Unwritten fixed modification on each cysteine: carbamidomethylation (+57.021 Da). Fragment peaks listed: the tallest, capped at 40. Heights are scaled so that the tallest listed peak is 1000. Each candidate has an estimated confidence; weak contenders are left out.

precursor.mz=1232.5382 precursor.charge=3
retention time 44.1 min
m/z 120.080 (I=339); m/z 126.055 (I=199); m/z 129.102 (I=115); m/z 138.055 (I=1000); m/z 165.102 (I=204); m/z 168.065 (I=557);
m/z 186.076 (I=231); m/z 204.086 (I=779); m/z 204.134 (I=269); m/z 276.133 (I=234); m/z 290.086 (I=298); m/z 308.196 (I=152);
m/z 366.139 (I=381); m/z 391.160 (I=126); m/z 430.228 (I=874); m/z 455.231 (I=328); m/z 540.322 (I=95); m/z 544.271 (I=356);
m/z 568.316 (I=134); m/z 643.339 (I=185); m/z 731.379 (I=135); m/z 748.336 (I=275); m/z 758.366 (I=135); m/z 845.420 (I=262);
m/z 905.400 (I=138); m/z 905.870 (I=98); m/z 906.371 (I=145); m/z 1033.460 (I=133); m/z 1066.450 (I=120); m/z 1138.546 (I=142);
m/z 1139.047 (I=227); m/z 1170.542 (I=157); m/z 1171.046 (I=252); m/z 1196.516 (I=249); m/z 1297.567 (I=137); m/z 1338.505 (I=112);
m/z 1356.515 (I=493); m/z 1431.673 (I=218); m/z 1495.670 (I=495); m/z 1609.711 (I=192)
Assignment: FQDEATCKDTCPPLM[+15.9949]LYNPTTYQM[+15.9949]DVNPEGK [0.99]
Modified residues: oxidation on M15 and oxidation on M24; Chemical formula: C157H239N39O56S4; Calculated mass: 3694.5936 Da; Mass error: -0.2 ppm; Bond coverage: 15 of 30; Protein match: Epidermal growth factor receptor (Egfr, Q01279); Taxon: Mus musculus
Fragment assignments:
- 204.134: y2
- 430.228: y4
- 544.271: y5
- 643.339: y6
- 758.366: y7
- 905.400: y8
- 1033.460: y9
- 1196.516: y10
- 1297.567: y11
- 1495.670: y13
- 748.336: y13(2+)
- 1609.711: y14
- 1170.542: y20(2+)
- 276.133: b2
- 391.160: b3
- 1356.515: b11
- 905.870: b15(2+)
- 129.102: y1-18
- 1431.673: y13-64
- 1138.546: y20-64(2+)
- 1338.505: b11-18
- 308.196: internal PPL
- 455.231: internal PPLM[+15.9949]
- 568.316: internal PPLM[+15.9949]L
- 731.379: internal PPLM[+15.9949]LY
- 120.080: imm(F)
- 906.371: b15(2+) iso1
- 1139.047: y20-64(2+) iso1
- 1171.046: y20(2+) iso1

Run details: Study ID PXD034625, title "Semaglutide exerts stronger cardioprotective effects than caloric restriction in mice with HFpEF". The sample was taken from Mus musculus. Sample details: material: blood plasma. Protease: trypsin. Tandem mass spectra were obtained by HCD.